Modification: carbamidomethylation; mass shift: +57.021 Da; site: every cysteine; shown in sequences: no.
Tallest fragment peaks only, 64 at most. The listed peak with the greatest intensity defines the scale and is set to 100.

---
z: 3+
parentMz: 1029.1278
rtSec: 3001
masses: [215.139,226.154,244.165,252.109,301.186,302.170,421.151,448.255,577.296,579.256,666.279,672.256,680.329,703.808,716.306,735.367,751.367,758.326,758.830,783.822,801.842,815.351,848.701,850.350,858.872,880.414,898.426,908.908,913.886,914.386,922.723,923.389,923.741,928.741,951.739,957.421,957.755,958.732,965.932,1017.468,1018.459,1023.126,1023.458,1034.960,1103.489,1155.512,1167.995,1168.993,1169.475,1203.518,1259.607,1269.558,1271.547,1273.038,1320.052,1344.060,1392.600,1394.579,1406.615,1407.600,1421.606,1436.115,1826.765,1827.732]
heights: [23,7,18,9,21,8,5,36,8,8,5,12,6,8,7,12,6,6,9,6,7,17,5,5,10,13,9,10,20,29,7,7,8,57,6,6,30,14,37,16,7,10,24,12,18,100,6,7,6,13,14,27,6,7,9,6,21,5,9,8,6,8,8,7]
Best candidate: TLSPGSHAEHGGKPYCHNPCYSAEFGPK
Certainty: 99%
Modified residues: only the fixed ones
Molecular formula: C134H193N39O42S2
Share of listed intensity explained: 75%
Bond coverage: 18 of 27
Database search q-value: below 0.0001
From protein: LIM zinc-binding domain-containing protein (NEMVEDRAFT_v1g247501, A7SUJ7)
Protein's organism: Nematostella vectensis
Precursor neutral mass: 3084.362 Da
Stretches of unproven order: T1-L2, G5-H7, G11-K13, P14-Y15, P19-C20, S22-A23, P27-K28
Peak annotations:
1155.512: y10
928.741: y25 3+
965.932: b18 2+
448.255: y4
914.386: y15 2+ isotope
1269.558: y11
1023.458: precursor-NH3 3+
215.139: b2
301.186: y3
1392.600: y25 2+
913.886: y15 2+
244.165: y2
1103.489: y19 2+
1017.468: b10
1259.607: b13
880.414: b9
1203.518: y21 2+
1034.960: y18 2+
735.367: y7
672.256: PYCHN internal
1023.126: precursor-H2O 3+
908.908: b17 2+
898.426: y8
252.109: HN internal
1406.615: y12
1436.115: y26 2+
577.296: y5
1826.765: y15
302.170: b3
703.808: y12 2+
226.154: y2-H2O
1421.606: b26 2+
680.329: b7
1344.060: y24 2+
957.421: b18-NH3 2+
1167.995: y20 2+
783.822: y13 2+
751.367: b8
421.151: PYC internal

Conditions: Species sampled: Nematostella vectensis. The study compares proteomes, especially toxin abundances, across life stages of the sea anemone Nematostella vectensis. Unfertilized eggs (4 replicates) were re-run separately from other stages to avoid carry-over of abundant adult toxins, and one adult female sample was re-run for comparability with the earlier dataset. Protease used: trypsin. Instrument: Q Exactive, HCD.